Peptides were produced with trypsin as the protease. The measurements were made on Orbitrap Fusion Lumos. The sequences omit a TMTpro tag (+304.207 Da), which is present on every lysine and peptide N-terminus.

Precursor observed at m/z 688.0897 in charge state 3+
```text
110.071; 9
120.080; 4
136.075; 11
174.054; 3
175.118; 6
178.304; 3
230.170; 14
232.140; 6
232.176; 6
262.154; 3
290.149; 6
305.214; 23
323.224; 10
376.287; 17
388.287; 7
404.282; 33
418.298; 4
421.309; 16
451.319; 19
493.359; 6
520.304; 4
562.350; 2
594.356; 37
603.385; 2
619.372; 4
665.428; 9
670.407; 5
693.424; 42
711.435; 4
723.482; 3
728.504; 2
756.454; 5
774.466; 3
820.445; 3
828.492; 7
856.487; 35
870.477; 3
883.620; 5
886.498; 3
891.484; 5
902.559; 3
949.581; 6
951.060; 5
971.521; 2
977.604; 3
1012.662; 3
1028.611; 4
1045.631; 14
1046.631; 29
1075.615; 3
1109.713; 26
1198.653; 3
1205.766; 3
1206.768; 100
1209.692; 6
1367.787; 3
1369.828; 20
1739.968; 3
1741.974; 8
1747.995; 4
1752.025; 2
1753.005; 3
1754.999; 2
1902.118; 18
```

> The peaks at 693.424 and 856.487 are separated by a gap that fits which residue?
A gap of 163.063 fits tyrosine (Y), residue mass 163.063.

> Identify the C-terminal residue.
K, that is, lysine.

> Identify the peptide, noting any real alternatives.
VW(kyn)VYPPEKK [high]

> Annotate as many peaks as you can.
136.075 → Y immonium
262.154 → internal W(kyn)V-28
290.149 → internal W(kyn)V
305.214 → cleaved tag
376.287 → a(1)
404.282 → b(1)
451.319 → y(1)
562.350 → internal EK
594.356 → b(2)
665.428 → a(3)
693.424 → b(3)
756.454 → internal PPEK
828.492 → a(4)
856.487 → b(4)
883.620 → y(2)
1012.662 → y(3)
1109.713 → y(4)
1206.768 → y(5)
1369.828 → y(6)